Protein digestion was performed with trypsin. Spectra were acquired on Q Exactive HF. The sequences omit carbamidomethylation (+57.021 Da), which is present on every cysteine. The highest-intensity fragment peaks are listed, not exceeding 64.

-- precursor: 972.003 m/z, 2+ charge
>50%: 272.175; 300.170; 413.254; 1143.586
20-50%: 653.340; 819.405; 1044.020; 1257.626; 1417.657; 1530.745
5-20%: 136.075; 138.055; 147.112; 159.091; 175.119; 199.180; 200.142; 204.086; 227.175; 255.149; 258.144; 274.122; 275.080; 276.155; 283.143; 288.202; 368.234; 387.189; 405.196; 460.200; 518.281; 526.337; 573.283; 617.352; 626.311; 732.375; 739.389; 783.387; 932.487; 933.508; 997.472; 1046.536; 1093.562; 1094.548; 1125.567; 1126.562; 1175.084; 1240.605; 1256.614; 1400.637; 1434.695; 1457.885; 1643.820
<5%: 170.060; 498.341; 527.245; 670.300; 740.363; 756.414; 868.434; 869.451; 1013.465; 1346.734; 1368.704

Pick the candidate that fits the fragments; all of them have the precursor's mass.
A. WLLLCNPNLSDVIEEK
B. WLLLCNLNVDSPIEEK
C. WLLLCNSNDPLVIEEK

A, that is, WLLLCNPNLSDVIEEK. For the b and y ions, the match counts are 17 for A, 12 for B and 13 for C.

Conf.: secure
Matched peaks:
b2	300.17
y10	1143.59
a2	272.18
b3	413.25
y12	1417.66
y11	1257.63
y13	1530.75
y7	819.41
y4	518.28
y14	1643.82
y3-H2O	387.19
y5	617.35
imm. W	159.09
internal LL-CO	199.18
y3	405.20
internal LL	227.18
y2	276.16
y9	1046.54
y8	932.49
y2-H2O	258.14
internal LC	274.12
y12-NH3	1400.64
y10-NH3	1126.56
b6-NH3	783.39
internal CN	275.08
y1	147.11
internal PNLSDV	626.31
y6	732.38
b4	526.34
y11-NH3	1240.61
y10-H2O	1125.57
a4	498.34
internal PNLSD	527.25